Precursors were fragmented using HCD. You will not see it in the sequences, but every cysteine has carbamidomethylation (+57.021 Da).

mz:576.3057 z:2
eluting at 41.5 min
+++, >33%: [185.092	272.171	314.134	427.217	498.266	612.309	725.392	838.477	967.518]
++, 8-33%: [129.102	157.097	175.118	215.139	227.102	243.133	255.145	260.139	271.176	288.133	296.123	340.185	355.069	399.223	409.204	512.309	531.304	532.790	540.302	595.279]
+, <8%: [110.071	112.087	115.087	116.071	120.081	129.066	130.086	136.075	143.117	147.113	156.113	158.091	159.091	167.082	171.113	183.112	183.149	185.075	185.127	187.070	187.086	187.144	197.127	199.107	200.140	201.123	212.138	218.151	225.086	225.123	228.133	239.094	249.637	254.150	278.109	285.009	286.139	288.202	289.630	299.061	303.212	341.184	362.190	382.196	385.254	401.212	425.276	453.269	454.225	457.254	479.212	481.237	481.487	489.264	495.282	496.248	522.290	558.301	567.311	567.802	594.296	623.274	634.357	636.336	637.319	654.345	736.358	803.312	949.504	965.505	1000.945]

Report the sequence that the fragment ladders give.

The neutral mass of the precursor (m/z 576.3057, 2+) is 1150.597 Da.

For the y series, read from the C-terminus and start from water plus a proton (19.018):
y1 175.118: +156.100 = R
y2 272.171: +97.053 = P
y3 401.212: +129.041 = E
y4 498.266: +97.054 = P
y5 612.309: +114.043 = N
y6 725.392: +113.083 = L/I
y7 838.477: +113.085 = L/I
y8 967.518: +129.041 = E
Subtract the last y ion from the whole peptide (MH+): 184.09 = possibly P + S (order not shown)

b series (read from the N-terminus; start 1.007, a proton):
b2 185.092: +184.085 = possibly P + S (order not shown)
b3 314.134: +129.042 = E
b4 427.217: +113.083 = L/I
b5 540.302: +113.085 = L/I
b6 654.345: +114.043 = N

These singly charged ions give only part of the sequence: [gap 184.085]ELLNPEPR. Each L may be isoleucine.

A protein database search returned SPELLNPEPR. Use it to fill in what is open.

184.085: SP, 184.085 by calculation
Whole peptide: calculated 1150.598 Da, measured 1150.597.

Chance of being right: 0.99
Fragment assignments:
y4: 498.266
y6: 725.392
y5: 612.309
y2: 272.171
b3: 314.134
y7: 838.477
y8: 967.518
b4: 427.217
b2: 185.092
y1: 175.118
a2: 157.097
internal-PE: 227.102
internal-PEL: 340.185
b5: 540.302
y9++: 532.790
a4: 399.223
b3-H2O: 296.123
internal-EL-CO: 215.139
y5-NH3: 595.279
b4-H2O: 409.204
y2-NH3: 255.145
internal-EL: 243.133
a5: 512.309
internal-PE-CO: 199.107
y3: 401.212
b5-H2O: 522.290
y8-H2O: 949.504
b6: 654.345
internal-PELL: 453.269
b6-NH3: 637.319
y4-NH3: 481.237
a3: 286.139
b2-H2O: 167.082
internal-PELLN: 567.311
b6-H2O: 636.336
internal-LN: 228.133
y1-NH3: 158.091
internal-LNPE: 454.225
y5-H2O: 594.296
internal-LN-CO: 200.140
Imm-R-NH3: 112.087
internal-EL-H2O: 225.123